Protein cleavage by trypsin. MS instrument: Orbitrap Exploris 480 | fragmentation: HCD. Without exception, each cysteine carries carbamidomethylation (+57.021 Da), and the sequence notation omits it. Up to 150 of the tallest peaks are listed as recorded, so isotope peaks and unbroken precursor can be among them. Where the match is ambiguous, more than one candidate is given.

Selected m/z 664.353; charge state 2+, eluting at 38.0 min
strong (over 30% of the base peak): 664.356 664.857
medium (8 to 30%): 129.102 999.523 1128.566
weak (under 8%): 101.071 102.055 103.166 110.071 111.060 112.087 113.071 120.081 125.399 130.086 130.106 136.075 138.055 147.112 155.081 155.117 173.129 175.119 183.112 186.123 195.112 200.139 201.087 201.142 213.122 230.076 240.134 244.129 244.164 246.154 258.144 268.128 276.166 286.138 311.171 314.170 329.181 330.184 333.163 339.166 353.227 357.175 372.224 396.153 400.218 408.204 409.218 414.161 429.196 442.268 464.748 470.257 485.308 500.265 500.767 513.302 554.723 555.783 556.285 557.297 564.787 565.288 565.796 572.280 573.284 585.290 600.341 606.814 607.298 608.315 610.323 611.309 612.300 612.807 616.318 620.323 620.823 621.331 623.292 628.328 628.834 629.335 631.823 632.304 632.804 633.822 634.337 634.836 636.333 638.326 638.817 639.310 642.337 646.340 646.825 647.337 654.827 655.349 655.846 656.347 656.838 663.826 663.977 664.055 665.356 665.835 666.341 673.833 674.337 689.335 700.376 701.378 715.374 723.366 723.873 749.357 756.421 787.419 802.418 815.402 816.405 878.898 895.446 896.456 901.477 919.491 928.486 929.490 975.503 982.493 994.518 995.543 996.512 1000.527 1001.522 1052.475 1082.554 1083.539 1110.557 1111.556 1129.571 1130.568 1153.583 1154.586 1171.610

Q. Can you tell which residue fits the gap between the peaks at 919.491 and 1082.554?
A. gap=163.063; residue=tyrosine (Y); residue mass=163.063

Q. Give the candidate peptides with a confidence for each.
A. AKEALDKYYAR
Certainty: 99%
Lower-ranked matches: n/a

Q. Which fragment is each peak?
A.
  175.12 y1
  246.15 y2
  409.22 y3
  572.28 y4
  700.38 y5
  815.40 y6
  408.20 y6++
  928.49 y7
  464.75 y7++
  999.52 y8
  500.27 y8++
  1128.57 y9
  564.79 y9++
  628.83 y10++
  200.14 b2
  329.18 b3
  400.22 b4
  513.30 b5
  628.33 b6
  756.42 b7
  919.49 b8
  1082.55 b9
  1153.58 b10
  982.49 y8-NH3
  1110.56 y9-H2O
  555.78 y9-H2O++
  620.32 y10-NH3++
  183.11 b2-NH3
  311.17 b3-H2O
  610.32 b6-H2O
  901.48 b8-H2O
  372.22 a4
  485.31 a5
  655.35 parent-H2O++
  664.36 parent++
  201.09 internal-EA
  240.13 internal-KE-H2O
  244.13 internal-DK
  258.14 internal-KE
  314.17 internal-EAL
  429.20 internal-EALD
  442.27 internal-KEAL
  102.06 imm. E
  112.09 imm. R-NH3
  136.08 imm. Y
  201.14 b2 isotope
  330.18 b3 isotope
  500.77 y8++ isotope
  556.29 y9-H2O++ isotope
  565.29 y9++ isotope
  573.28 y4 isotope
  620.82 y10-NH3++ isotope
  629.34 y10++ isotope
  655.85 parent-H2O++ isotope
  656.35 parent-H2O++ 2nd isotope
  664.86 parent++ isotope
  665.36 parent++ 2nd isotope
  701.38 y5 isotope
  816.41 y6 isotope
  929.49 y7 isotope
  1000.53 y8 isotope
  1001.52 y8 2nd isotope
  1111.56 y9-H2O isotope
  1129.57 y9 isotope
  1130.57 y9 2nd isotope
  1154.59 b10 isotope

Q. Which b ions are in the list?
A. b2, b3, b4, b5, b6, b7, b8, b9 and b10.

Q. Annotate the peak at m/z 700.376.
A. The peak at m/z 700.376 is the ion y5, which here means the last 5 residues (KYYAR), charge 1+.